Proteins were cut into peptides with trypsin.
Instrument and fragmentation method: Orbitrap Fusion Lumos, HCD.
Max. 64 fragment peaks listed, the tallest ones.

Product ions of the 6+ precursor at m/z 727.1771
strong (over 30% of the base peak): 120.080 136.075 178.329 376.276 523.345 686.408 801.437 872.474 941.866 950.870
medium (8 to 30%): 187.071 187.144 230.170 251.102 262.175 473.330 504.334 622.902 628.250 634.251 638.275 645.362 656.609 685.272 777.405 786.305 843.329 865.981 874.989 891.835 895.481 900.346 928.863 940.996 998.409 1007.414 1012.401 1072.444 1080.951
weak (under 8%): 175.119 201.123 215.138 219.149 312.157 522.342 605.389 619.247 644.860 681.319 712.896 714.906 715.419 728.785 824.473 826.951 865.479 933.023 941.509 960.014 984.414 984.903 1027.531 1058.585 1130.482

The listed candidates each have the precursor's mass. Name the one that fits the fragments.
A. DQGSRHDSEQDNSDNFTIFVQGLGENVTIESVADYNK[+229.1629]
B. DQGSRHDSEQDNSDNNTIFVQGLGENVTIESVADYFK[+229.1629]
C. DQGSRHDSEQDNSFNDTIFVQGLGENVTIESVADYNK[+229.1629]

B.

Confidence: 0.99
What each peak is: 120.080: F immonium; 136.075: Y immonium; 187.071: int. GE; 187.144: int. TI-28; 201.123: int. VT; 215.138: int. TI; 230.170: whole tag; 262.175: y2^2+; 376.276: y1; 523.345: y2; 619.247: b11-18^2+; 628.250: b11^2+; 634.251: b17^3+; 685.272: b12^2+; 686.408: y3; 728.785: b13^2+; 786.305: b14^2+; 801.437: y4; 843.329: b15^2+; 872.474: y5; 891.835: b16-17^2+; 900.346: b16^2+; 941.866: b17-18^2+; 950.870: b17^2+; 984.414: a9; 998.409: b18-18^2+; 1007.414: b18^2+; 1012.401: b9; 1058.585: y7; 1072.444: b19-17^2+; 1080.951: b19^2+; 1130.482: b20^2+